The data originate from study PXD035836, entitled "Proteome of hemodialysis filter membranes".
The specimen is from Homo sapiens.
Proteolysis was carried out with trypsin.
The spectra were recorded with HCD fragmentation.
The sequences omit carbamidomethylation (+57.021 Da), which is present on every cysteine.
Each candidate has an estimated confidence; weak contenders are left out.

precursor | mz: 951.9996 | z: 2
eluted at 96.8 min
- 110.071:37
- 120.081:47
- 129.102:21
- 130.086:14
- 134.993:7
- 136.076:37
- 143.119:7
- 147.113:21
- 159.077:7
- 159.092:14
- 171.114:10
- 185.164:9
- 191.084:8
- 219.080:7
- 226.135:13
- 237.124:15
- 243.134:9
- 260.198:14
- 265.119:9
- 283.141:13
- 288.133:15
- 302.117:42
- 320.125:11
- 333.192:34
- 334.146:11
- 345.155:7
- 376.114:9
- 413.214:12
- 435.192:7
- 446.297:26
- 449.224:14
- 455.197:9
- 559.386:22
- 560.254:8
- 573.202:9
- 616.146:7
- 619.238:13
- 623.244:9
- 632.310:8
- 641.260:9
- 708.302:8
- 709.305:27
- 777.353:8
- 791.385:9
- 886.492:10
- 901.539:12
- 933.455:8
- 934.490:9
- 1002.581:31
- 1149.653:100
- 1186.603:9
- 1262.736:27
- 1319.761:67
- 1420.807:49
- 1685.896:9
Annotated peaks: 147.11 is y_1 | 260.20 is y_2 | 446.30 is y_4 | 559.39 is y_5 | 901.54 is y_8 | 1002.58 is y_9 | 1149.65 is y_10 | 1262.74 is y_11 | 1319.76 is y_12 | 1420.81 is y_13 | 219.08 is b_2 | 320.13 is b_3 | 641.26 is b_6 | 129.10 is y_1-H2O | 130.09 is y_1-NH3 | 302.12 is b_3-H2O | 623.24 is b_6-H2O | 191.08 is a_2 | 143.12 is internal GI-CO | 159.08 is internal TG | 171.11 is internal GI | 237.12 is internal TY-CO | 265.12 is internal TY | 120.08 is immonium F | 136.08 is immonium Y
Match: MSTYTGIFTDQVLSVLK (secure, 99%)
Intensity explained: 63% | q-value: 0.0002 | Protein: Apolipoprotein C-II (APOC2, P02655) | Organism: Homo sapiens | Precursor neutral mass: 1901.985 Da | Cleavage: one end was not made by the enzyme